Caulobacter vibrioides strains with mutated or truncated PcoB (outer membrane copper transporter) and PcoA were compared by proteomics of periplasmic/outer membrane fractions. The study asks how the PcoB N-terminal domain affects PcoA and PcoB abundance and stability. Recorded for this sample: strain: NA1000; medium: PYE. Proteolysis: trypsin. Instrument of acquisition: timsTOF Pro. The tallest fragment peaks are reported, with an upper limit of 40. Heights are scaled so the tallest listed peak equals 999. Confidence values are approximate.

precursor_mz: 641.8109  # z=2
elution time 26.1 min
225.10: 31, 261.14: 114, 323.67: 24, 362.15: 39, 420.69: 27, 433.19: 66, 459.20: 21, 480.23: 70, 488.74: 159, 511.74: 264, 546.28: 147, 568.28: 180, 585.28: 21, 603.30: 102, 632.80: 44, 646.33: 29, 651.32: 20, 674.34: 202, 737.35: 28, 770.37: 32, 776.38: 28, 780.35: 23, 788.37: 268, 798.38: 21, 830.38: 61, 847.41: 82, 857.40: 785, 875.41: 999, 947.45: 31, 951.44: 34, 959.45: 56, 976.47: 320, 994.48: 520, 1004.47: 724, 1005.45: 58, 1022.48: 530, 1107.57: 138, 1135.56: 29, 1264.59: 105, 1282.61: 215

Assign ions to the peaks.
225.10 b2; 261.14 y2; 362.15 b3; 433.19 b4; 511.74 b10++; 546.28 b5; 568.28 b11++; 585.28 b6-H2O; 603.30 b6; 632.80 p-H2O++; 674.34 b7; 737.35 y7; 770.37 b8-H2O; 788.37 b8; 847.41 a9; 857.40 b9-H2O; 875.41 b9; 994.48 a10; 1004.47 b10-H2O; 1005.45 b10-NH3; 1022.48 b10; 1107.57 a11; 1135.56 b11; 1282.61 p

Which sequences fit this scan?
SHHALGANSFIE
Assignment confidence: 99%